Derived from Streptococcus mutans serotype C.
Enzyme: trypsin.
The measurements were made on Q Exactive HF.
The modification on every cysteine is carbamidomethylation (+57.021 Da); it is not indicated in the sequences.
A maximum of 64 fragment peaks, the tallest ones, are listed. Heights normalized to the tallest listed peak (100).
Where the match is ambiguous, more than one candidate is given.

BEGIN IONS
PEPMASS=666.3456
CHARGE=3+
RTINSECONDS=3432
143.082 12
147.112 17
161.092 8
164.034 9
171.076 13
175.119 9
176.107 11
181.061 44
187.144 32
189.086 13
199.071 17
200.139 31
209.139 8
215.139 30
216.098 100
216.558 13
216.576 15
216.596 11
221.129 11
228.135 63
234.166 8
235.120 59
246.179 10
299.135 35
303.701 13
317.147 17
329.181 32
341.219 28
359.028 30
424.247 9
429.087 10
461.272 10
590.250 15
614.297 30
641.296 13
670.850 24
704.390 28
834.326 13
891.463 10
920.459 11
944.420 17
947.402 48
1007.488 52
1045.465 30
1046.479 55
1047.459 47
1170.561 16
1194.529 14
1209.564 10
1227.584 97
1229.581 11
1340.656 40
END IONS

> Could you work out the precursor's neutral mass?
1996.015 Da; that is (m/z − 1.00728) times 3.

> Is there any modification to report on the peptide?
No modifications to list.

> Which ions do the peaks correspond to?
y1 at 147.112 | y2 at 246.179 | y4 at 461.272 | y6 at 704.390 | y8 at 920.459 | y9 at 1007.488 | y10 at 1170.561 | y11 at 1227.584 | y11++ at 614.297 | y12 at 1340.656 | y12++ at 670.850 | y16++ at 891.463 | b2 at 216.098 | b3 at 317.147 | y11-H2O at 1209.564 | b2-NH3 at 199.071 | b3-H2O at 299.135 | internal ST-CO at 161.092 | internal ST-H2O at 171.076 | internal TL-CO at 187.144 | internal ST at 189.086 | internal LN-CO at 200.139 | internal TL at 215.139 | internal LN at 228.135 | internal TLN at 329.181 | internal LNL at 341.219

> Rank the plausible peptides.
1. SQTLNLLGYSTDKDTNVK | very strong

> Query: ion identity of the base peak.
The peak at m/z 216.098 belongs to b2, i.e. the first 2 residues (SQ), charge 1+.

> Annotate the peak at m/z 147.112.
The signal at m/z 147.112 corresponds to y1, namely the last residue (K), charge 1+.

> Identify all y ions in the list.
y1, y2, y4, y6, y8, y9, y10, y11, y12 and y16.

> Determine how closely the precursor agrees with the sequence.
The m/z should be 666.3444 in theory, so the error is +1.8 ppm.